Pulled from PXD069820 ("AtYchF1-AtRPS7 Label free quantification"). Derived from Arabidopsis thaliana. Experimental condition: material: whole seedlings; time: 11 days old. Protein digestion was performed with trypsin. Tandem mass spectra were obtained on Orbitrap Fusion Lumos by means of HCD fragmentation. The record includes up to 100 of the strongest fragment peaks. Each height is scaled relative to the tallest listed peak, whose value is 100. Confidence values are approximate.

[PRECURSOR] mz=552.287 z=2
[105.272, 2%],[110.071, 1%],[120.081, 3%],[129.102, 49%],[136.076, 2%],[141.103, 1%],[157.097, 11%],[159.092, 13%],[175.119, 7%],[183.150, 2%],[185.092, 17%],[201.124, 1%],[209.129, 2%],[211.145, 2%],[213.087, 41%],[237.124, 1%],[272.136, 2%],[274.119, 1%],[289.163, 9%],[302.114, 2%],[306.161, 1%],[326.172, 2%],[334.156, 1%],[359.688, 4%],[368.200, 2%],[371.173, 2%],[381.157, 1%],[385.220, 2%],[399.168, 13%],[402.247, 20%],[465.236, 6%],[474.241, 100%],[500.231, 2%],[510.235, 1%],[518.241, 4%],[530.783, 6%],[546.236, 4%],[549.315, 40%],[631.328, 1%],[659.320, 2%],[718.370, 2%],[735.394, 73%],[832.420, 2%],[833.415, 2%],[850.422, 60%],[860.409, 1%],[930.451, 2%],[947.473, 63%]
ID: [Carbamyl]-IPDWFLNR
Probability: 0.85
Chemical formula: C52H74N14O13
Intensity explained: 93%
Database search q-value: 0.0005
Precursor neutral mass: 1102.559 Da
Labelled peaks: 120.081 = F immonium, 129.102 = a1, 157.097 = b1, 159.092 = W immonium, 175.119 = y1, 185.092 = int PD-CO, 213.087 = int PD, 272.136 = y2-NH3, 274.119 = int DW-CO, 289.163 = y2, 302.114 = int DW, 306.161 = int WF-CO, 334.156 = int WF, 359.688 = y5-NH3^2, 368.200 = y5^2, 385.220 = y3-NH3, 399.168 = int PDW, 402.247 = y3, 465.236 = y7-H2O^2, 474.241 = y7^2, 546.236 = int PDWF, 549.315 = y4, 659.320 = int PDWFL, 718.370 = y5-NH3, 735.394 = y5, 850.422 = y6, 930.451 = y7-NH3, 947.473 = y7